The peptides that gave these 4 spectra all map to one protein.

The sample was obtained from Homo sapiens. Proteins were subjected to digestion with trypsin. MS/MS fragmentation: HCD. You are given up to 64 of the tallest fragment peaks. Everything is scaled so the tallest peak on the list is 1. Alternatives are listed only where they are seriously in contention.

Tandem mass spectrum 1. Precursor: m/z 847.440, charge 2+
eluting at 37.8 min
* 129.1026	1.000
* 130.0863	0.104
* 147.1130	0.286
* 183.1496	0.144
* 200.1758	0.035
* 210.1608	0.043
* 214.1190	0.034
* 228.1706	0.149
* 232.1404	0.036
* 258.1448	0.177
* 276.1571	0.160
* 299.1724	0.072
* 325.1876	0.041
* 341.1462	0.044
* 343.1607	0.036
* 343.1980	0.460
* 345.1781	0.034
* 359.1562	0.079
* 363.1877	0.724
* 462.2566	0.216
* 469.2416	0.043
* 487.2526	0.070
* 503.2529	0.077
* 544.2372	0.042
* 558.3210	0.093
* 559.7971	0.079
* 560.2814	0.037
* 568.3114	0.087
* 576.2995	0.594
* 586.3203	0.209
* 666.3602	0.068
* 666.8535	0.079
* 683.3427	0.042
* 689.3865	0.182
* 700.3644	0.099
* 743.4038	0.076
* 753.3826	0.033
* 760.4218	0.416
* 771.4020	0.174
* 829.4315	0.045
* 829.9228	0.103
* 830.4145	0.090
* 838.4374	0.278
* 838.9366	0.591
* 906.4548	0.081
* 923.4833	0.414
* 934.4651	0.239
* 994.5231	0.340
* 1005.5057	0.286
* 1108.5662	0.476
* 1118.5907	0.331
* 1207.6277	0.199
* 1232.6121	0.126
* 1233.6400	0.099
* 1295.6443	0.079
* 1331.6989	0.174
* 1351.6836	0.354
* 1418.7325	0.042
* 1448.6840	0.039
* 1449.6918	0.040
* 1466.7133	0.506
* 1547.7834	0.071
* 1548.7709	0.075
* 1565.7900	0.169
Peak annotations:
y1-H2O	129.1026
y3	363.1877
y5	576.2995
p-NH3^2	838.9366
y14	1466.7133
y10	1108.5662
b3	343.1980
y7	760.4218
y8	923.4833
y13	1351.6836
y9	994.5231
b11	1118.5907
b10	1005.5057
y1	147.1130
p-H2O^2	838.4374
b9	934.4651
y4	462.2566
b6	586.3203
y11	1207.6277
y6	689.3865
y2-H2O	258.1448
b13	1331.6989
b8	771.4020
y15	1565.7900
y2	276.1571
b2	228.1706
y1-NH3	130.0863
b7	700.3644
b6-H2O	568.3114
y8-NH3	906.4548
VDGS internal	359.1562
b11^2	559.7971
b10^2	503.2529
a8	743.4038
y15-NH3	1548.7709
AIN internal	299.1724
b15	1547.7834
b5	487.2526
b13^2	666.3602
b2-H2O	210.1608
b5-H2O	469.2416
b14	1418.7325
b7-NH3	683.3427
b3-H2O	325.1876
y14-NH3	1449.6918
a2	200.1758
VN internal	214.1190
y3-H2O	345.1781
b8-H2O	753.3826
Top hit: KVDGSVNAYAINVSQ(deam)K
Chance of being right: 99%
Next best: nothing close

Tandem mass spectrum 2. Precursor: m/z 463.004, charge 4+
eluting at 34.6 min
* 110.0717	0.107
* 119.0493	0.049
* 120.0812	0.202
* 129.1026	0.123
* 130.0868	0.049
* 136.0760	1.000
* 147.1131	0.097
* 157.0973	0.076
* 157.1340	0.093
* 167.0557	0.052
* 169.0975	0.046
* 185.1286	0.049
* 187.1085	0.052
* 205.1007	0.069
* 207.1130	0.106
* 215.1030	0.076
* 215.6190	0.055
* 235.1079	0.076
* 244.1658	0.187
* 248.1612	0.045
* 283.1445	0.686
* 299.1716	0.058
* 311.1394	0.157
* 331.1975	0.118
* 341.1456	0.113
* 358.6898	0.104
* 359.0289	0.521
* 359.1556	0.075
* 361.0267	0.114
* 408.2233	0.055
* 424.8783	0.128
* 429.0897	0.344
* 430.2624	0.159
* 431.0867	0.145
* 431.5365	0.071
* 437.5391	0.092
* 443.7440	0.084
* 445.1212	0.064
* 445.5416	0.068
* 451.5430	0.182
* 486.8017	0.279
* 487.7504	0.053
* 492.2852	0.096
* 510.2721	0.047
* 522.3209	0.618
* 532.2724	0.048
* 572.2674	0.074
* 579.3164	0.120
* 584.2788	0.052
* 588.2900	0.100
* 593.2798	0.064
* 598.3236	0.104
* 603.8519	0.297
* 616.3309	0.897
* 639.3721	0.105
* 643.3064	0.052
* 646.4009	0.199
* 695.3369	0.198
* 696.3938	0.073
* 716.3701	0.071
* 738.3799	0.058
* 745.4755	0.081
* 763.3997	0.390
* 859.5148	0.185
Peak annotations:
immonium Y	136.0760
y9^2	522.3209
y10^2	603.8519
y8^2	486.8017
y5	646.4009
y7	859.5148
y7^2	430.2624
y1-H2O	129.1026
b4-H2O	341.1456
y11^2	639.3721
y1	147.1131
y6	745.4755
b2	215.1030
b4	359.1556
b6	572.2674
y12^2	696.3938
AIN internal	299.1716
a2	187.1085
b7	643.3064
y1-NH3	130.0868
Top hit: VDGSVNAYAINVSQKRK
Chance of being right: 99%
Next best: nothing close

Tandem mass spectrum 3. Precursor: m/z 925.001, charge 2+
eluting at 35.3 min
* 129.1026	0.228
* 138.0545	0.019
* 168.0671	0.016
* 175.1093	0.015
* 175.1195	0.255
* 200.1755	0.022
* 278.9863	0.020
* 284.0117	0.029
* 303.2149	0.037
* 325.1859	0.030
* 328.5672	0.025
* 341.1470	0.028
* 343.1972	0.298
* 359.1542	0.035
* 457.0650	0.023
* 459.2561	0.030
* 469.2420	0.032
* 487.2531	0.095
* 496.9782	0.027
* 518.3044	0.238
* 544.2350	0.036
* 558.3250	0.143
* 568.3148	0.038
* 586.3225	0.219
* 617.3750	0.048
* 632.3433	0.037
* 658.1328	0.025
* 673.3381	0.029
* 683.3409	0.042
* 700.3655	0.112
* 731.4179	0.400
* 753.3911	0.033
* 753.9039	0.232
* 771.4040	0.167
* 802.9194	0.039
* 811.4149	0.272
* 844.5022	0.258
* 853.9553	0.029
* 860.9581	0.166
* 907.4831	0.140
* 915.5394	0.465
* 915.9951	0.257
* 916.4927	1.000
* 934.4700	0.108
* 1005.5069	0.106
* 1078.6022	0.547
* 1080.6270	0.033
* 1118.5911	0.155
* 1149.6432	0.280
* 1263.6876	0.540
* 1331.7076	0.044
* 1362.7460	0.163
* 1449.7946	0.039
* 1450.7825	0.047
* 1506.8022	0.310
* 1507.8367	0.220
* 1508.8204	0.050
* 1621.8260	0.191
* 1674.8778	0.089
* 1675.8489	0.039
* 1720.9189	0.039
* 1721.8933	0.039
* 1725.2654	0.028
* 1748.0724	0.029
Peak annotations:
p-NH3^2	916.4927
y9	1078.6022
y11	1263.6876
y8	915.5394
y6	731.4179
y14	1506.8022
b3	343.1972
y10	1149.6432
y15^2	811.4149
y7	844.5022
p-H2O^2	915.9951
y1	175.1195
y4	518.3044
y14^2	753.9039
b6	586.3225
y15	1621.8260
b8	771.4040
y16^2	860.9581
y12	1362.7460
b11	1118.5911
a6	558.3250
b7	700.3655
b9	934.4700
b10	1005.5069
b5	487.2531
b16	1674.8778
y5	617.3750
b13	1331.7076
b7-NH3	683.3409
y13	1449.7946
y16	1720.9189
y15-NH3^2	802.9194
b6-H2O	568.3148
y2	303.2149
y11^2	632.3433
VDGS internal	359.1542
b8-H2O	753.3911
b5-H2O	469.2420
b3-H2O	325.1859
a5	459.2561
a2	200.1755
Top hit: KVDGSVNAYAINVSQKR
Chance of being right: 99%
Next best: nothing close

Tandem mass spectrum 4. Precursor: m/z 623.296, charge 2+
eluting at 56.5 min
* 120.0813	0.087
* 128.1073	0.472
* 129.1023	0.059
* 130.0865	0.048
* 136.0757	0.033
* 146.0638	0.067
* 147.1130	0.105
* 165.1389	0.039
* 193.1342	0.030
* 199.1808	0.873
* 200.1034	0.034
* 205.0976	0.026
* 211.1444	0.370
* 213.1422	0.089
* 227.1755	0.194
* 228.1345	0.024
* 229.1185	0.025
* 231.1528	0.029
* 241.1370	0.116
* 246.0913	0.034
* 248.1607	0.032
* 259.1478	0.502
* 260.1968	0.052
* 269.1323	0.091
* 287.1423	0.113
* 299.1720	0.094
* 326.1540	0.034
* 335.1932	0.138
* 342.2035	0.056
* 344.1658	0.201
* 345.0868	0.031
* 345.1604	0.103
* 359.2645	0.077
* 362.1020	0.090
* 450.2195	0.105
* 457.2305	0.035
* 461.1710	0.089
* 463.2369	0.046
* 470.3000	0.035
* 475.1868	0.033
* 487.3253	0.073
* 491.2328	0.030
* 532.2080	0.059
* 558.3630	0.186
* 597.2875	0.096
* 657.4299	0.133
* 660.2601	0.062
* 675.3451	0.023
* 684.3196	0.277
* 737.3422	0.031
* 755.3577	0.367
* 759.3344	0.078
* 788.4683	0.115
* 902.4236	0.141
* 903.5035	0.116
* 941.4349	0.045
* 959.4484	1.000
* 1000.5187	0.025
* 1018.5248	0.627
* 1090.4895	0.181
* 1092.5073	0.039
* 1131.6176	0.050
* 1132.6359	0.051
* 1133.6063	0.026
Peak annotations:
y9	959.4484
a2	259.1478
a1	128.1073
y7	755.3577
y6	684.3196
b3	344.1658
y10	1090.4895
y8	902.4236
y3	335.1932
b2	287.1423
y4	450.2195
y1	147.1130
y5	597.2875
b2-H2O	269.1323
immonium F	120.0813
y1-H2O	129.1023
y1-NH3	130.0865
a4	463.2369
y9-H2O	941.4349
b3-H2O	326.1540
y2	248.1607
y7-H2O	737.3422
b4	491.2328
GF internal	205.0976
Top hit: (ac)-LMGFASFDSTK
Chance of being right: 99%
Next best: nothing close
Likely also present: LIDDMVAQVLK (2+, m/z 622.85): b2 227.1755, y2 260.1968, b3 342.2035, y3 359.2645, b4 457.2305, y4 487.3253, y5 558.3630, y6 657.4299, y7 788.4683, y8 903.5035, y9 1018.5248

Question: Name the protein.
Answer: U4/U6.U5 small nuclear ribonucleoprotein 27 kDa protein (SNRNP27, Q8WVK2).

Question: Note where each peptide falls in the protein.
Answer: LMGFASFDSTK (106-116), KVDGSVNAYAINVSQK (119-134), KVDGSVNAYAINVSQKR (119-135), VDGSVNAYAINVSQKRK (120-136).

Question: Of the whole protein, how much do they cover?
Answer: 19% of the protein: 29 of 155 residues.